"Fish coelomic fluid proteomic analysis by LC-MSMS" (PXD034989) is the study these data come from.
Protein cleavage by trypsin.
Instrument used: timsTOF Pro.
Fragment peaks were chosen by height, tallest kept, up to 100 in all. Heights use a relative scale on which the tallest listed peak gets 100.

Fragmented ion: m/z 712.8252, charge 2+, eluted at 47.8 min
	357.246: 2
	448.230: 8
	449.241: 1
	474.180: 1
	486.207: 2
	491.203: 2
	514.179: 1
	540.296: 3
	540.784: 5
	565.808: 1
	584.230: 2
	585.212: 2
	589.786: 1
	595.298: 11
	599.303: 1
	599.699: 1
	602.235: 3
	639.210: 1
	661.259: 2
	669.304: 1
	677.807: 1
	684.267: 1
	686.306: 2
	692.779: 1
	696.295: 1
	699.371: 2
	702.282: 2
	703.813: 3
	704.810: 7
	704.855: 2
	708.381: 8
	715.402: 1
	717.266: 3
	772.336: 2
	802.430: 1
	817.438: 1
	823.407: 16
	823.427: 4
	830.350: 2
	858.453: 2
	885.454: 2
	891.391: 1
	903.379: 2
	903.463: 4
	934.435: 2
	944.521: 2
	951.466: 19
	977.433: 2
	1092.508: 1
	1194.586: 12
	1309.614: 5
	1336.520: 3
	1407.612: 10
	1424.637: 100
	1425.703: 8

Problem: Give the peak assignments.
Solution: y_3 = 448.230, y_4 = 595.298, y_5 = 708.381, y_6 = 823.407, y_7 = 951.466, y_9 = 1194.586, y_10 = 1309.614, b_4 = 474.180, b_5 = 602.235, b_6 = 717.266, b_7 = 830.350, y_7-NH3 = 934.435, b_5-H2O = 584.230, b_5-NH3 = 585.212, precursor-H2O^2 = 703.813, precursor = 1424.637

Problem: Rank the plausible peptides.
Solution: DDDKQDLFC(+57.02)IR
Est. probability: 99%

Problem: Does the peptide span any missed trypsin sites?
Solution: Count: 1. Location: after K4.

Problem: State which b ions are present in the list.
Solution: b4, b5, b6 and b7.

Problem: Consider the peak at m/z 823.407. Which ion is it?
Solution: That peak, m/z 823.407, is y_6: the last 6 residues (DLFCIR), charge 1+.